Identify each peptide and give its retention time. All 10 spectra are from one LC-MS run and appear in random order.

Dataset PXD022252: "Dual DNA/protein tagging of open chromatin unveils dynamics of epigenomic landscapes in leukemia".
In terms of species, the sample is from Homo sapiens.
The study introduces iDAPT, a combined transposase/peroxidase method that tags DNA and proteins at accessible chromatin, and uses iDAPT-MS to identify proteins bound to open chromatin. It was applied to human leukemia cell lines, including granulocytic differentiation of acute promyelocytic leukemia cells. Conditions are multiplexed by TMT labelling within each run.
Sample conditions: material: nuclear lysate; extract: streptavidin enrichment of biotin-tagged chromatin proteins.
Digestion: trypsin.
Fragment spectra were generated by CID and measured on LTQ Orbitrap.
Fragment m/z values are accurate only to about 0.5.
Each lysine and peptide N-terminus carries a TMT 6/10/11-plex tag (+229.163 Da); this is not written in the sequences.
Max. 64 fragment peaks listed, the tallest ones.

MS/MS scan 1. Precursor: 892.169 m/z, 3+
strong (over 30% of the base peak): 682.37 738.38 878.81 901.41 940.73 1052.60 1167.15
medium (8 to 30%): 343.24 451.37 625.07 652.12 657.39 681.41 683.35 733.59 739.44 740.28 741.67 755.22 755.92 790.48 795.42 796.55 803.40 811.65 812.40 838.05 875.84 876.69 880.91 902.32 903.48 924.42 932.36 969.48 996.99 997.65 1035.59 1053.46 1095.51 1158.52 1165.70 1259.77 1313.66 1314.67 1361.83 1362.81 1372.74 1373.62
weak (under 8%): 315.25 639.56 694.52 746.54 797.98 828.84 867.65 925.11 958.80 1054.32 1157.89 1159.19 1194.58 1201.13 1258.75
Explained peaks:
y6 682.37
y7 795.42
y8 924.42
y9 1052.60
y10 1165.70
y11++ 652.12
y13++ 790.48
y16++ 969.48
b1 343.24
b5 738.38
b8 1095.51
b9 1258.75
b10 1372.74
b11++ 755.22
b12++ 812.40
b13++ 875.84
b14++ 940.73
b15++ 996.99
b18++ 1158.52
b19++ 1194.58
y9-NH3 1035.59
b11-H2O++ 746.54
a1 315.25
y6 isotope 683.35
b5 isotope 739.44
y7 isotope 796.55
y9 isotope 1053.46
Shortlist: {"LPAQVPMEYNHLQEIPIIALR": "very high, 99%"}
RT (min): 82.7

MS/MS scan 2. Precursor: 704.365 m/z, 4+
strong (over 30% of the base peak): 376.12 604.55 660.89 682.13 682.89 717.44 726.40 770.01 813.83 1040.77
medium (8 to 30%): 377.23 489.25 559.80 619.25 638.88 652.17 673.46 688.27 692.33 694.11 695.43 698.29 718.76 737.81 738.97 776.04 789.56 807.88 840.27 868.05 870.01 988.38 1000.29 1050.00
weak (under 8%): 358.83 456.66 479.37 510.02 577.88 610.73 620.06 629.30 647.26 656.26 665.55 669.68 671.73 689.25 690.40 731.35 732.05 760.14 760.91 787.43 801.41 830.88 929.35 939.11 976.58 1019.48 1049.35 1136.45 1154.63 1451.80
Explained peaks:
y1 376.12
y2 489.25
y3 604.55
y4 717.44
y9++ 638.88
y10++ 682.13
y11++ 738.97
y12++ 789.56
y13++ 840.27
b5 787.43
b8 1136.45
b9++ 619.25
b10++ 669.68
b11 1451.80
b11++ 726.40
b12++ 770.01
b16++ 1000.29
b17++ 1049.35
y10-H2O++ 673.46
y13-H2O++ 830.88
b7-H2O 1019.48
b10-H2O++ 660.89
b12-H2O++ 760.91
b17-H2O++ 1040.77
b19-H2O++ 1154.63
y1 isotope 377.23
Shortlist: {"WGGQEYSVTTLSEDDTVLDLK": "very high, 99%"}
RT (min): 77.0

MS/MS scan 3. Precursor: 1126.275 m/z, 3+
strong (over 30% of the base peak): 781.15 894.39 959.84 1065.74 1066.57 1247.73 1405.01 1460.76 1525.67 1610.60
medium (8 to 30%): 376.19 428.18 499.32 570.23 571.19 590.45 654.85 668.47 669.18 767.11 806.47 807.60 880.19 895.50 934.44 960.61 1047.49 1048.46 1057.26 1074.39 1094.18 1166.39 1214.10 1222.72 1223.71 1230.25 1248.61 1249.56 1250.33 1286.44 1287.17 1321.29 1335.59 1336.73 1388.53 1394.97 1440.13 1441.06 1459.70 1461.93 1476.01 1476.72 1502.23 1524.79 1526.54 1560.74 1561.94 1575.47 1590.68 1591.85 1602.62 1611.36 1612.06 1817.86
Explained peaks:
y1 376.19
y3 590.45
y5 806.47
y6 934.44
y7 1047.49
y9 1247.73
y11 1459.70
y12 1590.68
y24++ 1440.13
y26++ 1524.79
b2 428.18
b3 499.32
b4 570.23
b11 1335.59
b11++ 668.47
b13 1560.74
b13++ 781.15
b15++ 894.39
b16++ 959.84
b18++ 1065.74
b22++ 1286.44
b4 isotope 571.19
y5 isotope 807.60
y9 isotope 1248.61
b11 isotope 1336.73
Shortlist: {"VVAAPQRPGTEPQPEMPDTVLQSETLK": "very high, 99%"}
RT (min): 60.7

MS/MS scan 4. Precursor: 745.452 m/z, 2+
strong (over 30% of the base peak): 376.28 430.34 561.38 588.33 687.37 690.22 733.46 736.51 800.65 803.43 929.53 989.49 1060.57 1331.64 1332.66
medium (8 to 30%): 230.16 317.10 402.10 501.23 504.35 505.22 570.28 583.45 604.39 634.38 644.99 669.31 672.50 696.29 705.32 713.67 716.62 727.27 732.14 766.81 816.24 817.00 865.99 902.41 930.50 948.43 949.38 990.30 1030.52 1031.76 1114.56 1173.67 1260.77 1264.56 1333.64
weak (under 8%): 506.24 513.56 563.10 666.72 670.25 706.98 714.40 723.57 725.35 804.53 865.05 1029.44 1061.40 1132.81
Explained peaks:
y1 376.28
y2 504.35
y3 561.38
y4 690.22
y5 803.43
y6 902.41
y7 989.49
y8 1060.57
y9 1173.67
b1 317.10
b2 430.34
b3 501.23
b4 588.33
b5 687.37
b7 929.53
b9 1114.56
b4-H2O 570.28
b5-H2O 669.31
y5++ or a2 402.10
prec-H2O++ 736.51
b5-H2O isotope 670.25
y5 isotope 804.53
b7 isotope 930.50
y7 isotope 990.30
y8 isotope 1061.40
Shortlist: {"SLASVLEGQK": "very high, 99%"}
RT (min): 49.7

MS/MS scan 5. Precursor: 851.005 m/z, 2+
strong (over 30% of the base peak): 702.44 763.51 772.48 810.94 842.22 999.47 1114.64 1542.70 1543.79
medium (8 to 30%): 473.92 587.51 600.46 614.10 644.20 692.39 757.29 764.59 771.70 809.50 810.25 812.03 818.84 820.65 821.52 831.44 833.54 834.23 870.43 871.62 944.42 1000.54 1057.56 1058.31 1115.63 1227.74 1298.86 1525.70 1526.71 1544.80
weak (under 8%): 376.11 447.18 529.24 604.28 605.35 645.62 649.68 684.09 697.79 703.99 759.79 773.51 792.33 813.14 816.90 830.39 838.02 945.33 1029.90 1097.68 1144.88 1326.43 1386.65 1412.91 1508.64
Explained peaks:
y6 644.20
y7 757.29
y8 870.43
y9 999.47
b1 587.51
b2 702.44
b3 831.44
b4 944.42
b5 1057.56
b5++ 529.24
b7 1227.74
b8 1298.86
b9 1412.91
b10 1526.71
b10-H2O 1508.64
y10 or b6 1114.64
prec-H2O++ 842.22
y8 isotope 871.62
b4 isotope 945.33
y9 isotope 1000.54
Shortlist: {"KDEILGIANNR": "very high, 99%"}
RT (min): 31.8

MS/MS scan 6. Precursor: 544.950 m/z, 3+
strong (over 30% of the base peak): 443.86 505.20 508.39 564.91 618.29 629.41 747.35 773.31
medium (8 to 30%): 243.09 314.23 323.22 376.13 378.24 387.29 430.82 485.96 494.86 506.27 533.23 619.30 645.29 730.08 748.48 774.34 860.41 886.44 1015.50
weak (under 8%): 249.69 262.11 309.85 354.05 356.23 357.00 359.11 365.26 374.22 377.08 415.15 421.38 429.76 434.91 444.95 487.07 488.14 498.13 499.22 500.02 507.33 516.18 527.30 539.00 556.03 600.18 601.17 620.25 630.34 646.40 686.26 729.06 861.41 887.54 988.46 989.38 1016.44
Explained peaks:
y2 262.11
y3 376.13
y4 505.20
y5 618.29
y6 747.35
y6++ 374.22
y7 860.41
y7++ 430.82
y8 988.46
y8++ 494.86
b2 415.15
b3 516.18
b4 645.29
b4++ 323.22
b5 773.31
b6 886.44
b6++ 443.86
b7 1015.50
b7++ 508.39
b8++ 564.91
b9++ 629.41
b11++ 730.08
y3-NH3 359.11
y8-H2O++ 485.96
a2 or b5++ 387.29
y3 isotope 377.08
y4 isotope 506.27
y5 isotope 619.30
b4 isotope 646.40
y6 isotope 748.48
b5 isotope 774.34
y7 isotope 861.41
b6 isotope 887.54
y8 isotope 989.38
b7 isotope 1016.44
Shortlist: {"GQTEQLELENSR": "very high, 99%"}
RT (min): 11.5

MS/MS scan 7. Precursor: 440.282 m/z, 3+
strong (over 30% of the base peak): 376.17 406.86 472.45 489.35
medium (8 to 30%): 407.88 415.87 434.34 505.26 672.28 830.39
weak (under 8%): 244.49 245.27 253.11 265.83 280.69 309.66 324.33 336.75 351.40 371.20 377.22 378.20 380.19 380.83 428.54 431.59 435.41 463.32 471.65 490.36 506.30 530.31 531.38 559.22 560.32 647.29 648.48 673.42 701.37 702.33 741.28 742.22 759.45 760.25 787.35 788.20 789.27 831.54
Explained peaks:
y1 376.17
y2 489.35
y2++ 245.27
y3 560.32
y4 647.29
y4++ 324.33
y5++ 380.83
b3 559.22
b4 672.28
b5 759.45
b5++ 380.19
b6 830.39
b6++ 415.87
b7++ 472.45
b6-H2O++ 406.86
b7-H2O++ 463.32
prec-H2O+++ 434.34
y1 isotope 377.22
y2 isotope 490.36
y4 isotope 648.48
b4 isotope 673.42
b5 isotope 760.25
b6 isotope 831.54
Shortlist: {"ETVLSALK": "very high, 98%"}
RT (min): 46.4

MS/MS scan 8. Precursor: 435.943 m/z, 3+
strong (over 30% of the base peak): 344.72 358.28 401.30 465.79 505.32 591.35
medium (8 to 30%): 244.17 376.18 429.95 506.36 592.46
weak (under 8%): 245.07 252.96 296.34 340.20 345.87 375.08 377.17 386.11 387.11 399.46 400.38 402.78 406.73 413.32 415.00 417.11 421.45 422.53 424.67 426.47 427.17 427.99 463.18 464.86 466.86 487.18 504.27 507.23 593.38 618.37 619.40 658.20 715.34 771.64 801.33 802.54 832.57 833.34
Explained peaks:
y1 376.18
y2 505.32
y3 618.37
b3 591.35
b4++ 344.72
b5 801.33
b5++ 401.30
b6++ 465.79
y2-H2O++ 244.17
y4++ or y1-H2O 358.28
prec-H2O+++ 429.95
y1 isotope 377.17
y2 isotope 506.36
b3 isotope 592.46
y3 isotope 619.40
Shortlist: {"VVYPLEK": "high, 95%"}
RT (min): 38.9

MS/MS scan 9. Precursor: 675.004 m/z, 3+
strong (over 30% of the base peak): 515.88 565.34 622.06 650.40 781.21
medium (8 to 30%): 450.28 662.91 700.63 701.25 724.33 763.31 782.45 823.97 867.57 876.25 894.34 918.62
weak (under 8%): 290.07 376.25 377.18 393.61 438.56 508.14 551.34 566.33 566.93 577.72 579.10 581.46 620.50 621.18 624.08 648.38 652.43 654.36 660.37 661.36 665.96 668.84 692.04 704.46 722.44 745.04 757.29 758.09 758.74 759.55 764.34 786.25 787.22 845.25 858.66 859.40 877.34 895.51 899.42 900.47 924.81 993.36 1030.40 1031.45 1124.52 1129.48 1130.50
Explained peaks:
y2 290.07
y3 377.18
y4 508.14
y7 781.21
y8 894.34
y9 993.36
y10 1124.52
b6 899.42
b6++ 450.28
b7 1030.40
b7++ 515.88
b8 1129.48
b8++ 565.34
b9++ 622.06
b10++ 650.40
b11++ 701.25
b13++ 823.97
b14++ 867.57
y7-H2O 763.31
y8-H2O 876.25
y7-H2O isotope 764.34
y8 isotope 895.51
b6 isotope 900.47
b7 isotope 1031.45
Shortlist: {"AEENLLMVLGTDMSDR": "very high, 99%"}
RT (min): 78.8

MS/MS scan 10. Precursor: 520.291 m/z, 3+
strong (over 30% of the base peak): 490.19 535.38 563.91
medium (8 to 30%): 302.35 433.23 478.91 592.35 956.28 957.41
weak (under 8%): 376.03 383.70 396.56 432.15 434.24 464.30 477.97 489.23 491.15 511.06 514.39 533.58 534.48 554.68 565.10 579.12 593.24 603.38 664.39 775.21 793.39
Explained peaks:
y2 433.23
y3 490.19
y4 603.38
y4++ 302.35
b7 793.39
b8 956.28
b8++ 478.91
b9++ 535.38
b10++ 563.91
b10-H2O++ 554.68
b4 or b11++ 592.35
prec-H2O+++ 514.39
y2 isotope 434.24
y3 isotope 491.15
b8 isotope 957.41
Shortlist: {"SFGASGGYIGGK": "very high, 99%"}
RT (min): 27.2